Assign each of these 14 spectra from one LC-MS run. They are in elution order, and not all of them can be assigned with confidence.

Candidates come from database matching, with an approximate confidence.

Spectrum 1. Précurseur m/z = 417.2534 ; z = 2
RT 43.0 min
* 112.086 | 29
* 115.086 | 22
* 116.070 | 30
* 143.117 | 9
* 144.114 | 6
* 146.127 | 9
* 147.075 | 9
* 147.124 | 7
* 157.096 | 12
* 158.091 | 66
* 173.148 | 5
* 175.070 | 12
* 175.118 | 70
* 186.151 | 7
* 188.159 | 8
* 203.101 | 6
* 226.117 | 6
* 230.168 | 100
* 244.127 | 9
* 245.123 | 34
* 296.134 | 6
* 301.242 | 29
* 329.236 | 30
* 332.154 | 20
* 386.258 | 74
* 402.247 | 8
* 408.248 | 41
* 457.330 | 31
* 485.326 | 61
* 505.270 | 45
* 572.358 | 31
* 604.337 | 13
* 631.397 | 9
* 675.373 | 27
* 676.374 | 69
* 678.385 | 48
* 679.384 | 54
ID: unassigned
Measured neutral mass: 832.492 Da

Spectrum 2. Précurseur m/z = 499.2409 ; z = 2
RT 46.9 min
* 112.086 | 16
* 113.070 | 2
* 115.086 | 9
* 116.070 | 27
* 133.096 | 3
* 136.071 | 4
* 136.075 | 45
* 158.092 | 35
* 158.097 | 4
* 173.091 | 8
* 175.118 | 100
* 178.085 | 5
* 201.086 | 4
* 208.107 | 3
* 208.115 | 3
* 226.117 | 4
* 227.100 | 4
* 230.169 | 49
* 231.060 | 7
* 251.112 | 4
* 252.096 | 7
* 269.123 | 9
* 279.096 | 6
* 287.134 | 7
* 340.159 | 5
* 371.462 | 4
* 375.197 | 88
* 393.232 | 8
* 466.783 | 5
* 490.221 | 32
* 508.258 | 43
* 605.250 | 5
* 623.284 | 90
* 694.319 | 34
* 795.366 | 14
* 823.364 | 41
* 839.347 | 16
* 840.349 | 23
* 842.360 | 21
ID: unidentified
Measured neutral mass: 996.467 Da

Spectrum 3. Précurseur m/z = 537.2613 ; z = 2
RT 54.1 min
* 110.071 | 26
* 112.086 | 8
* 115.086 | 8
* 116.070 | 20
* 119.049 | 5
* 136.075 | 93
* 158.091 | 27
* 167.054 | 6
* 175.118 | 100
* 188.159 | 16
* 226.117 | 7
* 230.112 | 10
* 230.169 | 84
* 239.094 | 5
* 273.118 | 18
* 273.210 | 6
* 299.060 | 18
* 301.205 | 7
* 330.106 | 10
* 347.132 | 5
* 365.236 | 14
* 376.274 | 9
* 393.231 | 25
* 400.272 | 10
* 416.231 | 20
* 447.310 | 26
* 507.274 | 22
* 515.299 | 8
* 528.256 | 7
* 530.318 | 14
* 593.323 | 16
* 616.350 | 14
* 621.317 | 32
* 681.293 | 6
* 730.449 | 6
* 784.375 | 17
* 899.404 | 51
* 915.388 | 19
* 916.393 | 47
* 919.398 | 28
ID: unidentified
Measured neutral mass: 1072.508 Da

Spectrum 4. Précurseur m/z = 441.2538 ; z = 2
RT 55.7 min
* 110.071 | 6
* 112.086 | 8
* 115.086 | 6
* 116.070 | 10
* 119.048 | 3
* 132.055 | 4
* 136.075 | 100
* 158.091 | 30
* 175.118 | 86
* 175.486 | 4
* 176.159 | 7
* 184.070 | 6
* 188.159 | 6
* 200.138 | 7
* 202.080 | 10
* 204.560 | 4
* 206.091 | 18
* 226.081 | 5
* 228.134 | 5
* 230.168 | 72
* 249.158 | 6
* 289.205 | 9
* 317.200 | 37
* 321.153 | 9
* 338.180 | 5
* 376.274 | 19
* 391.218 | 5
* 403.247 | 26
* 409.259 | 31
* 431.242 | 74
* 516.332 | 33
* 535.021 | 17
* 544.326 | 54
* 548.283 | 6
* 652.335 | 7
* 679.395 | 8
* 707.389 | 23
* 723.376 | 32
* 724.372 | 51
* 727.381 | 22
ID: no peptide assigned
Measured neutral mass: 880.493 Da

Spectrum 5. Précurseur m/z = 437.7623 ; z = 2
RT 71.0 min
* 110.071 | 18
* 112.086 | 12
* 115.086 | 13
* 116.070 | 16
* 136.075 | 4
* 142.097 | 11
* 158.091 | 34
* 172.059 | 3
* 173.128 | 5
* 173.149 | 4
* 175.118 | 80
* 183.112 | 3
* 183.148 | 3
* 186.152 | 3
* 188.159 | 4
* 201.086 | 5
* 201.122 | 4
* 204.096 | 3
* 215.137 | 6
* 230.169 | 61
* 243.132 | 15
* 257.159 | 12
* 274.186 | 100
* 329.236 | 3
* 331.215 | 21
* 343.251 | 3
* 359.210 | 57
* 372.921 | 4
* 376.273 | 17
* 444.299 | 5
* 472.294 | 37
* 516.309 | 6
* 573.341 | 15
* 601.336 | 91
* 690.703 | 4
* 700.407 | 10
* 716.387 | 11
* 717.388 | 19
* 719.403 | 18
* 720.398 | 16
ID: no peptide assigned
Measured neutral mass: 873.510 Da

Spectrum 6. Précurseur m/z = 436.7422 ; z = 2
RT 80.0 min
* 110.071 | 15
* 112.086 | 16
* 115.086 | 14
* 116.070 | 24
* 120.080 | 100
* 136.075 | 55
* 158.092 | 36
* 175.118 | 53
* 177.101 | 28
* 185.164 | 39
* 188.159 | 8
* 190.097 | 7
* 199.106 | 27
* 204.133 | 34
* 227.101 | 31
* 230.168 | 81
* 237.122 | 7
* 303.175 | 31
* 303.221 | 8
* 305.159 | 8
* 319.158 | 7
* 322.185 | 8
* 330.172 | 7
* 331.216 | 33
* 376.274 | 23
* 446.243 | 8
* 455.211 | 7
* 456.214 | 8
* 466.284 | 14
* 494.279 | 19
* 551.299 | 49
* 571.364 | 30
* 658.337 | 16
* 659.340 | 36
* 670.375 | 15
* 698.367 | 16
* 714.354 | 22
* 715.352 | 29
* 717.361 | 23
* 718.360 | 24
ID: none found
Measured neutral mass: 871.470 Da

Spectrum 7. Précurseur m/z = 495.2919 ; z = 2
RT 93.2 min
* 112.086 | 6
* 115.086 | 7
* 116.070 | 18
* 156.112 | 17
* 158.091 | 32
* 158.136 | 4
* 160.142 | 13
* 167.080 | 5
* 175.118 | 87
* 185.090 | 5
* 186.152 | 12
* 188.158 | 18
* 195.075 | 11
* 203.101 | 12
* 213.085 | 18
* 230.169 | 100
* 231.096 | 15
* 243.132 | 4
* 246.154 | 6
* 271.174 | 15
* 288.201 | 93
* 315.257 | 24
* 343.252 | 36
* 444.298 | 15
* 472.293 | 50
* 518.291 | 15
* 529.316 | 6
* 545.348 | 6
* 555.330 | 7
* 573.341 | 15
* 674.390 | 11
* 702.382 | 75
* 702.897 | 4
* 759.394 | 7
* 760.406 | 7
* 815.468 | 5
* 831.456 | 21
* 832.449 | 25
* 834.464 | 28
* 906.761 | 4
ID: not identified
Measured neutral mass: 988.569 Da

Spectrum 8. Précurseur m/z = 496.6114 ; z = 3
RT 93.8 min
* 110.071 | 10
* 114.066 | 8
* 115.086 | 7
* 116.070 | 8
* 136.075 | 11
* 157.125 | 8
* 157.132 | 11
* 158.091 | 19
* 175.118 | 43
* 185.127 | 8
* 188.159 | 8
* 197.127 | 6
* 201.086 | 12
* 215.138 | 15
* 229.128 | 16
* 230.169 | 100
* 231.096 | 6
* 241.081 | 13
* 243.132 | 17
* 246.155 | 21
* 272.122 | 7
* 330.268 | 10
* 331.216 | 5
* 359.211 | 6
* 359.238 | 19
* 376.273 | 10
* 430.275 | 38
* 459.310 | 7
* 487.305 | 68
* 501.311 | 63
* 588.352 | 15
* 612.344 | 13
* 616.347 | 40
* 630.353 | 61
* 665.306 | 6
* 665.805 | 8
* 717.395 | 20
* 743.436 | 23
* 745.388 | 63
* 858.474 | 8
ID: unidentified
Measured neutral mass: 1486.812 Da

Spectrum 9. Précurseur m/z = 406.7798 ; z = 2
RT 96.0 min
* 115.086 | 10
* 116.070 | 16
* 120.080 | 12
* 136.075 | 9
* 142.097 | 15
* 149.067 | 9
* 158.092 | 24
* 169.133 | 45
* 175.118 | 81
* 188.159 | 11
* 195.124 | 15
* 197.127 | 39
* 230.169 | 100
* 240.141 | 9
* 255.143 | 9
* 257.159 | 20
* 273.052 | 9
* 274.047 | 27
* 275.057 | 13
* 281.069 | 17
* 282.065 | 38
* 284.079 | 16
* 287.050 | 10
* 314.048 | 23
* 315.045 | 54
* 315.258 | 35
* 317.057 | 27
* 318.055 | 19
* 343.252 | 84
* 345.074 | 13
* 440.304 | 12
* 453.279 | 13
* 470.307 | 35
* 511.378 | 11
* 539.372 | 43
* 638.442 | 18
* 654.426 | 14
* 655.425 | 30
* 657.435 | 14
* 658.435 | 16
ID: none found
Measured neutral mass: 811.545 Da

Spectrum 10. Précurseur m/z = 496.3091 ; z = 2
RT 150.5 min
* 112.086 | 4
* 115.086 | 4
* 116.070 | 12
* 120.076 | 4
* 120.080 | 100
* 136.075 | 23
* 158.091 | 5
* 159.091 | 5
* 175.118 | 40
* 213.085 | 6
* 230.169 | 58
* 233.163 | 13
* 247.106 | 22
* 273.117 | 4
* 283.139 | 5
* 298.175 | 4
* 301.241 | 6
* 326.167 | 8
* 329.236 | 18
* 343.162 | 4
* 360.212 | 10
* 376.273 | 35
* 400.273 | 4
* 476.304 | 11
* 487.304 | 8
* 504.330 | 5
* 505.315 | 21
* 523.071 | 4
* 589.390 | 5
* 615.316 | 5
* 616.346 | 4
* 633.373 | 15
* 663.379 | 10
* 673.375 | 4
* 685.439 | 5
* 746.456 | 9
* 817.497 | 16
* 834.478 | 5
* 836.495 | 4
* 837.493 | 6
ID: unknown
Measured neutral mass: 990.604 Da

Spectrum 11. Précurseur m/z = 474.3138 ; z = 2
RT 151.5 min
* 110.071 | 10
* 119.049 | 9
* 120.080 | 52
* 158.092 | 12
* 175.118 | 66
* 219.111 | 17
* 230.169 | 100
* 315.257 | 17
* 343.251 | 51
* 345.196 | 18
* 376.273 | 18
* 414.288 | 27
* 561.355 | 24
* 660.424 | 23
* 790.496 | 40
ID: none found
Measured neutral mass: 946.613 Da

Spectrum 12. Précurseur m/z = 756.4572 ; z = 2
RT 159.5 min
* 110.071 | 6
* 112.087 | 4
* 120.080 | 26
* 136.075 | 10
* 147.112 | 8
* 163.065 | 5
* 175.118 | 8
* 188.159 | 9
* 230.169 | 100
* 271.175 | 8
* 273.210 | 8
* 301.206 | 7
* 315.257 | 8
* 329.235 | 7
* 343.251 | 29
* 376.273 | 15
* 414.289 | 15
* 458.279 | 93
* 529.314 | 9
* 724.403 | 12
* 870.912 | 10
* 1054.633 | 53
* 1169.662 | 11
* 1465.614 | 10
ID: no reliable match
Measured neutral mass: 1510.900 Da

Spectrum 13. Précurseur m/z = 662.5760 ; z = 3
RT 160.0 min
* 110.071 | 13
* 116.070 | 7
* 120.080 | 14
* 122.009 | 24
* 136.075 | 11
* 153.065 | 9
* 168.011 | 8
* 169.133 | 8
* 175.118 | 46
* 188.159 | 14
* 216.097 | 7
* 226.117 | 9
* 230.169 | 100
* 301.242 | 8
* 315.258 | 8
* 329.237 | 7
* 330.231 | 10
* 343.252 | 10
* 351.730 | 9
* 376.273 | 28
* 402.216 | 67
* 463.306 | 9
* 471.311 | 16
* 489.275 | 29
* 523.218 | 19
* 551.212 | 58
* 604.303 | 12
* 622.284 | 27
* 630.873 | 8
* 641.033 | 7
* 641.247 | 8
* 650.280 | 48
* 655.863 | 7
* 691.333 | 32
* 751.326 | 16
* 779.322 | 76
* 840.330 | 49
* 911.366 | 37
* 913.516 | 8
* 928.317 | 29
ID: [TMT6plex]-GDC[Methylthio]VEC[Methylthio]M[Oxidation]AC[Methylthio]SDNTVR - confident, 99%
PTMs: a TMT 6/10/11-plex tag on the N-terminus, methylthio (MMTS) blocking on C3, methylthio (MMTS) blocking on C6, oxidation on M7 and methylthio (MMTS) blocking on C9; Formula: C70[13C]4H125N20[15N]O28S7; Explained intensity: 72%; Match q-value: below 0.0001; Measured neutral mass: 1984.706 Da; Residues the ladder does not order: G1-D2, N12-V14
Matched peaks: {"tag ion": 230.17, "b5": 779.32, "b2": 402.22, "b3": 551.21, "y7": 840.33, "b4": 650.28, "y1": 175.12, "y8": 911.37, "y6": 691.33, "b6": 928.32, "y4": 489.28, "a4": 622.28, "a3": 523.22, "a5": 751.33, "y5": 604.30, "parent-CH4SO+++": 641.25, "internal NT": 216.10}

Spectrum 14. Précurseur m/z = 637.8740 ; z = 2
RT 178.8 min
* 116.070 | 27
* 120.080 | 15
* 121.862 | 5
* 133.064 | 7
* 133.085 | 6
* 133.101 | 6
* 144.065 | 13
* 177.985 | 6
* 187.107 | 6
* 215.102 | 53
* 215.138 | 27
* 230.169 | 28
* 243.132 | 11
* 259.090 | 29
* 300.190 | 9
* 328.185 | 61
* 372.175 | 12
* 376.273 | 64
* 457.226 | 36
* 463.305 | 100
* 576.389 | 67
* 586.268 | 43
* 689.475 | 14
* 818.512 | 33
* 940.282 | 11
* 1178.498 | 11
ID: [Acetyl]-M[Oxidation]LPWILSK[TMT6plex] - doubtful, 25%
Measured neutral mass: 1273.733 Da
Matched peaks: {"y2": 463.31, "y3": 576.39, "y1": 376.27, "b4": 586.27, "tag ion": 230.17, "y4": 689.48}

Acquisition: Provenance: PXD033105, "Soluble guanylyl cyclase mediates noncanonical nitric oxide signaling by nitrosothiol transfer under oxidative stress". The study's record names Mus musculus and Rattus norvegicus. For digestion, trypsin was used. Note that the instrument was Q Exactive HF.